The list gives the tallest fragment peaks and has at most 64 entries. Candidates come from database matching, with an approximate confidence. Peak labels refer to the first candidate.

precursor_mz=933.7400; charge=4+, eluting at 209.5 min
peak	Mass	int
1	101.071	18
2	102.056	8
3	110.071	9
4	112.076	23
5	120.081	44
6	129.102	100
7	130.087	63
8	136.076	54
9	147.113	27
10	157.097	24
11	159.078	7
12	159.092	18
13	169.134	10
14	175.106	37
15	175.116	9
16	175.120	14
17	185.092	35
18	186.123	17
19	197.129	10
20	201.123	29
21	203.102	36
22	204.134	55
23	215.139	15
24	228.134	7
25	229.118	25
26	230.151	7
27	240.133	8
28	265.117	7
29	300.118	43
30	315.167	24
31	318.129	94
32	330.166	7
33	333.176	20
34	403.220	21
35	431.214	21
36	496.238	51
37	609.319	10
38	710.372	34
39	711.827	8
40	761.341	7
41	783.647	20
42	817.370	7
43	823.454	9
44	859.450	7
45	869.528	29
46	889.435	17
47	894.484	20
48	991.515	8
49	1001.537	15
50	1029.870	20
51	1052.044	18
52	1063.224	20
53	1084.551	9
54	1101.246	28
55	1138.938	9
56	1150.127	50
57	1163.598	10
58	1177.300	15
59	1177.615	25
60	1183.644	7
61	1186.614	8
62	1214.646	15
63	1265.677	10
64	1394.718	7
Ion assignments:
101.071,Q immonium
102.056,E immonium
129.102,y1-H2O
130.087,y1-NH3
136.076,Y immonium
147.113,y1
159.078,TG internal
159.092,W immonium
169.134,PV-CO internal
175.106,a2
185.092,b2-H2O
186.123,y2-H2O
197.129,PV internal
201.123,VT internal
203.102,b2
204.134,y2
215.139,LT internal
228.134,NL internal
229.118,DL internal
230.151,KT internal
300.118,b3-H2O
315.167,y3-H2O
318.129,b3
330.166,TDL internal
333.176,y3
403.220,a4
431.214,b4
496.238,y4
609.319,y5
710.372,y6
823.454,y7
859.450,y15 2+
894.484,y8
1001.537,y18 2+
1052.044,y19 2+
1063.224,y28 3+
1150.127,y21 2+
Likeliest peptide: TTDLLTDWEKTKPVTGNLRPEEALQALTIYEGK via the M+1 peak
Assignment confidence: 85%
PTMs: none
Formula: C166H268N42O55
Calculated monoisotopic mass: 3729.9465 Da
Backbone bonds with an ion: 16 of 32
Source protein: Cytoplasmic dynein 1 heavy chain 1 (DYNC1H1, Q14204)
Residues: 1254-1286
Species: Homo sapiens
Measured neutral mass: 3730.931 Da (M+1 peak)
Residues the ladder does not order: T6-K12, P13-V14, G16-L18, R19-Q25

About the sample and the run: The material is from Homo sapiens. Sample details: material: peripheral blood mononuclear cells; treatment: untreated control; extract: nuclear proteins; method: Q Exactive LC-MS/MS. Protein cleavage by trypsin. Fragment ions were generated by HCD.